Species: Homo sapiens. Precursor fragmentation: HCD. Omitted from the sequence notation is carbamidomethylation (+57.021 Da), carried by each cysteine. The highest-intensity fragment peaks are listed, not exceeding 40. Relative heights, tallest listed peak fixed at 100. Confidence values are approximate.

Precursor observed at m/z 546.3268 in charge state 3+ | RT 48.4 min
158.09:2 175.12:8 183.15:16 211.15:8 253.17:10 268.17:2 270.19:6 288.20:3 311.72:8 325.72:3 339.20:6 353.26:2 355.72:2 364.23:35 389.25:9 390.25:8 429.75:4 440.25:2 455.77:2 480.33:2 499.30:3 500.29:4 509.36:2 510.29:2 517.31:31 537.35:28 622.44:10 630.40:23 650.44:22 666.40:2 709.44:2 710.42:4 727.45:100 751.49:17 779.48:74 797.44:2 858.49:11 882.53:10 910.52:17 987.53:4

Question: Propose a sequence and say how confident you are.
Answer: {"LRPLGIEMPLQTLR": "99%"}

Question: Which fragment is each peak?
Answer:
175.12,y1
288.20,y2
389.25,y3
517.31,y4
630.40,y5
727.45,y6
364.23,y6^2
858.49,y7
429.75,y7^2
987.53,y8
270.19,b2
480.33,b4
537.35,b5
650.44,b6
325.72,b6^2
779.48,b7
390.25,b7^2
910.52,b8
455.77,b8^2
158.09,y1-NH3
499.30,y4-H2O
500.29,y4-NH3
709.44,y6-H2O
710.42,y6-NH3
355.72,y6-NH3^2
253.17,b2-NH3
622.44,a6
751.49,a7
882.53,a8
183.15,internal PL-CO
211.15,internal PL
268.17,internal PLG
339.20,internal PLQ
440.25,internal PLQT
510.29,internal PLGIE

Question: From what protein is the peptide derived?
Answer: Peroxisomal sarcosine oxidase (PIPOX, Q9P0Z9), residues 210 to 223.

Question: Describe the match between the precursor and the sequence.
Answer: From the calculated m/z, 546.3238, an error of +5.6 ppm follows.

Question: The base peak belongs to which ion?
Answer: What appears at m/z 727.45 is y6, namely the last 6 residues (PLQTLR), charge 1+.

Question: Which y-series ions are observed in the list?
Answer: y1, y2, y3, y4, y5, y6, y7 and y8.